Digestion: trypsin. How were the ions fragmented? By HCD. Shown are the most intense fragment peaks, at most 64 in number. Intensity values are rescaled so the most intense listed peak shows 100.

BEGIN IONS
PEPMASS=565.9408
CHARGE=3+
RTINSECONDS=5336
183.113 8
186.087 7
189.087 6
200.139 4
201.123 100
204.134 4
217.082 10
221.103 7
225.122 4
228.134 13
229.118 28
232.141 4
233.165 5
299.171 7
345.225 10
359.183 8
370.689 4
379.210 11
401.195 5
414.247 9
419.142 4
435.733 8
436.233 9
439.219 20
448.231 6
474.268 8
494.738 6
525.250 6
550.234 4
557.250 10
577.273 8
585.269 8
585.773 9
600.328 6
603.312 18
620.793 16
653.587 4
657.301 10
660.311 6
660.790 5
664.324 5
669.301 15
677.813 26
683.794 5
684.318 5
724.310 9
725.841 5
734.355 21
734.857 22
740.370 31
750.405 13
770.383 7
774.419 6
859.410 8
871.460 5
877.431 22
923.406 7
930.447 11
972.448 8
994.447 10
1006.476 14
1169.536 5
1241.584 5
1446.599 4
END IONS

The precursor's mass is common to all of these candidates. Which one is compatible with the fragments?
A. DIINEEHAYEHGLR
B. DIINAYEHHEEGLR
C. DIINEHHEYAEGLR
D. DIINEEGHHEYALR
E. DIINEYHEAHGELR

Choice B, DIINAYEHHEEGLR.

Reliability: 99%
Ion assignments: 186.09 int. NA, 200.14 int. IN-CO, 201.12 a2, 228.13 int. IN, 229.12 b2, 299.17 int. INA, 345.23 y3, 370.69 y6++, 439.22 y7++, 474.27 y4, 494.74 y8-H2O++, 585.27 y9++, 585.77 y9++ 13C, 603.31 y5, 620.79 y10++, 669.30 y11-NH3++, 677.81 y11++, 725.84 y12-NH3++, 734.36 y12++, 734.86 y12++ 13C, 740.37 y6, 877.43 y7, 1006.48 y8, 1169.54 y9